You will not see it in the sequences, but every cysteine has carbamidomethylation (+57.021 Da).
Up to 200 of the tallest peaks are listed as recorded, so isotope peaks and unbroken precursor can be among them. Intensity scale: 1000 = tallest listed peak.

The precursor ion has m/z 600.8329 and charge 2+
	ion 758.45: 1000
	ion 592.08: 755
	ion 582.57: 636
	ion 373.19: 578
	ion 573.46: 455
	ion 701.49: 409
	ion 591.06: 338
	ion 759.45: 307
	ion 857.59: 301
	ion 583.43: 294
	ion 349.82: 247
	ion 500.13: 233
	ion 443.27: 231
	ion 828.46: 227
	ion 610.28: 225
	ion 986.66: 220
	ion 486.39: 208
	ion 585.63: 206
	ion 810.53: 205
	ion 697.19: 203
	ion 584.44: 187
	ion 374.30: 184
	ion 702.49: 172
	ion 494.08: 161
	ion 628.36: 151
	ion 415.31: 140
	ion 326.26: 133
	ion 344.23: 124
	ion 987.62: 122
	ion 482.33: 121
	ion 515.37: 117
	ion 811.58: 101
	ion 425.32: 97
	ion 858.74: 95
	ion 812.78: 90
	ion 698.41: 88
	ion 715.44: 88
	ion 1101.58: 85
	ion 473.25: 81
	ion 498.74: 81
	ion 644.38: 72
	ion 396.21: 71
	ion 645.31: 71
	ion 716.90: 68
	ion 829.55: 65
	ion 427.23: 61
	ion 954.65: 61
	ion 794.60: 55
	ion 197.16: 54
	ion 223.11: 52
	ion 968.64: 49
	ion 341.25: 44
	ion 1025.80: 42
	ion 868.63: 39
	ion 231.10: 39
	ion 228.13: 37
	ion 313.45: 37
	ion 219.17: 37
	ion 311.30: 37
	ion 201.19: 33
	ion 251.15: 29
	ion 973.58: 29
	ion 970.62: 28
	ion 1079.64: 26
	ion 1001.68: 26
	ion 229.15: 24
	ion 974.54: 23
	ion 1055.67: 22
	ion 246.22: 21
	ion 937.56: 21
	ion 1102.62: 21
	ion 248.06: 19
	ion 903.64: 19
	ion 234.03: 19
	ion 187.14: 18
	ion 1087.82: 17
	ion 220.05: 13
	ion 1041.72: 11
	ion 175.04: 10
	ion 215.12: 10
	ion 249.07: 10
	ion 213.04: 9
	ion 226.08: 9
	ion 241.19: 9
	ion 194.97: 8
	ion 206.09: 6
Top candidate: LTEVGGASLPTR (near certain)
Monoisotopic mass: 1199.6510 Da
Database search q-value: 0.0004
From protein: non-specific serine/threonine protein kinase (D5086_0000199610, A0A4U5PPQ6)
Position in protein: 455-466
Observed mass: 1199.651 Da
Stretches of unproven order: L1-T2, P10-R12
Annotated peaks: 758.45 y8; 592.08 parent-H2O 2+; 373.19 y3; 573.46 y5; 701.49 y7; 759.45 y8 isotope; 857.59 y9; 500.13 b5; 443.27 b4; 828.46 b9; 610.28 b7-H2O; 986.66 y10; 486.39 y4; 810.53 b9-H2O; 374.30 y3 isotope; 702.49 y7 isotope; 494.08 y10 2+; 628.36 b7; 415.31 a4; 326.26 b3-H2O; 344.23 b3; 987.62 y10 isotope; 482.33 b5-H2O; 811.58 b9-H2O isotope; 425.32 b4-H2O; 858.74 y9 isotope; 715.44 b8; 644.38 y6; 829.55 b9 isotope; 197.16 b2-H2O; 968.64 y10-H2O

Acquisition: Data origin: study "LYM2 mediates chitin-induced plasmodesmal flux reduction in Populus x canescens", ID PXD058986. The sample was taken from Populus tremula x Populus alba. The sample: strain: INRA 717-1B4; material: leaf; extract: chitin bead affinity pull-down, SDS-PAGE gel slice in-gel tryptic digest. Proteins were cut into peptides with trypsin. The peptides were measured on LTQ Orbitrap Velos. Fragments were measured at unit resolution, so match them within 0.5 m/z.